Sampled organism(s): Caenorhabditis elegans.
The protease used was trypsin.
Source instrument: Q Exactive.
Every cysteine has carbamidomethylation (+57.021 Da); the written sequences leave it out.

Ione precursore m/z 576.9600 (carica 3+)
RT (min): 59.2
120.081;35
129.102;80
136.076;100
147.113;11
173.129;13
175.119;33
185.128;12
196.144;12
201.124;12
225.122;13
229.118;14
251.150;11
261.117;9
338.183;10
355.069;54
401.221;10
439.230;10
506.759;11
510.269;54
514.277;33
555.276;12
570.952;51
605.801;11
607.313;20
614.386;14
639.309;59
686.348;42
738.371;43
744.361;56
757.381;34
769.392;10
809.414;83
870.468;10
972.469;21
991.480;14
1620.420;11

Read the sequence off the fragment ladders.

The 3+ precursor at m/z 576.9600 corresponds to a neutral mass of 1727.858 Da.

For the y series, read from the C-terminus and start from water plus a proton (19.018):
y1 175.119: +156.101 = R
y2 338.183: +163.064 = Y
y3 439.230: +101.047 = T
y4 510.269: +71.039 = A
y5 639.309: +129.040 = E
y6 738.371: +99.062 = V
y7 809.414: +71.043 = A
y8 972.469: +163.055 = Y
Last y ion to whole peptide (MH+): 756.40 = an unread stretch

Here is the b series, read from the N-terminus and starting from a proton (1.007):
b(n) 686.348: +685.341 = an unread stretch
b(n) 757.381: +71.033 = A
b(n) 991.480: +234.099 = a gap consistent with A + Y, or F + S, or H + P

These steps get as far as <gap 685.341>AYAVEATYR, leaving the gaps open.

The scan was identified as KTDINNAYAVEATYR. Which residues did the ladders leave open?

KTDINN weighs 685.340, for the gap of 685.341.
Total: 1727.848 Da calculated, 1727.858 Da from the precursor.

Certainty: 99%
What each peak is:
136.076  imm(Y)
809.414  y(7)
639.309  y(5)
510.269  y(4)
570.952  parent-H2O^3
738.371  y(6)
686.348  b(6)
757.381  b(7)
175.119  y(1)
972.469  y(8)
229.118  internal DI
991.480  b(9)
555.276  b(5)-NH3
201.124  internal DI-CO
439.230  y(3)
338.183  y(2)